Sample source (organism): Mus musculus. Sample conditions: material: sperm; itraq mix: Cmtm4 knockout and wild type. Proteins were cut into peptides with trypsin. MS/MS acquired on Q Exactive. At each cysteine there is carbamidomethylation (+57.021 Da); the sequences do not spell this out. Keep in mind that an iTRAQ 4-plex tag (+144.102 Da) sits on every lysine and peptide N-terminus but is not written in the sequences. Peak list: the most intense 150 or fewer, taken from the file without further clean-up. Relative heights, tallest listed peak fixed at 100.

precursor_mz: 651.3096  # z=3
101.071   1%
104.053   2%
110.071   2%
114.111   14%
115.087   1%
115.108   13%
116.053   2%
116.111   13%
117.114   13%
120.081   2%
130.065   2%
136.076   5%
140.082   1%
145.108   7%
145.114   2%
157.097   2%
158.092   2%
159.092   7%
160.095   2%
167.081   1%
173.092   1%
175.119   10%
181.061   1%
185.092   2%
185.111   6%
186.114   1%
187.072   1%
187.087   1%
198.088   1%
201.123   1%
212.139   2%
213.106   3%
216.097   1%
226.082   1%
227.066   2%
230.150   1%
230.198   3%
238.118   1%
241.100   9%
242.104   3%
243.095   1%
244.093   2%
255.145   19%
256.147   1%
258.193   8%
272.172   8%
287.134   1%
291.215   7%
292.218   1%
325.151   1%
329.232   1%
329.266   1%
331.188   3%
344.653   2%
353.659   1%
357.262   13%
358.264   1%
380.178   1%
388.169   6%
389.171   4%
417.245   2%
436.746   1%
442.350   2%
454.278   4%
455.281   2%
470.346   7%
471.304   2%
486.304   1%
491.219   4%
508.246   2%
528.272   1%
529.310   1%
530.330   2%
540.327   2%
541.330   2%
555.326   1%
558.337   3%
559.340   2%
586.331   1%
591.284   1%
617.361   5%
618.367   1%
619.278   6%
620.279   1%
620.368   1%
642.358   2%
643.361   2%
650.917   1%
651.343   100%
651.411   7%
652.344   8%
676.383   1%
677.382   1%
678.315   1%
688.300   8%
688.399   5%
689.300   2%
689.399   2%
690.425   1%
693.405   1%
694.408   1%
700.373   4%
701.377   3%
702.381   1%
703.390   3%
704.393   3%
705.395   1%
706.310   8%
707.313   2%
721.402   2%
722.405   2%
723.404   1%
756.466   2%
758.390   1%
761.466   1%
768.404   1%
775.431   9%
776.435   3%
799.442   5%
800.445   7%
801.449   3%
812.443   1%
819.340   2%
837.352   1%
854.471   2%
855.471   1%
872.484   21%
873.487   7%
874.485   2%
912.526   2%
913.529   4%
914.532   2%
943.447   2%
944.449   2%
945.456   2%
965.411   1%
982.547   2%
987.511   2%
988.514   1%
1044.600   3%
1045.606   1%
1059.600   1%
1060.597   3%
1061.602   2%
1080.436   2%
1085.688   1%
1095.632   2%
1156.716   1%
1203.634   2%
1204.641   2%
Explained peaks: 872.484 -> y8, 114.111 -> tag reporter, 115.108 -> tag reporter, 116.111 -> tag reporter, 117.114 -> tag reporter, 175.119 -> y1, 775.431 -> y7, 706.310 -> b4, 688.300 -> b4-H2O, 159.092 -> W immonium, 873.487 -> y8 M+1, 145.108 -> cleaved tag, 619.278 -> b3, 688.399 -> y6, 617.361 -> y5, 491.219 -> b2, 776.435 -> y7 M+1, 331.188 -> b1, 1080.436 -> b7, 104.053 -> M immonium, 987.511 -> y9, 707.313 -> b4 M+1, 158.092 -> y1-NH3, 689.300 -> b4-H2O M+1, 854.471 -> y8-H2O, 819.340 -> b5-H2O, 160.095 -> W immonium M+1, 417.245 -> y3, 874.485 -> y8 M+2, 530.330 -> y4, 689.399 -> y6 M+1, 436.746 -> y8++, 837.352 -> b5, 620.279 -> b3 M+1, 101.071 -> Q immonium, 618.367 -> y5 M+1, 855.471 -> y8-H2O M+1, 678.315 -> a4, 591.284 -> a3, 965.411 -> b6, 988.514 -> y9 M+1, 287.134 -> y2-NH3
Best match: WCQSMQDPSASLLER
Estimated confidence: 99%
PTMs: only the fixed ones
Precursor mass error: +1.0 ppm
Share of listed intensity explained: 34%
Bonds covered: 13 of 14
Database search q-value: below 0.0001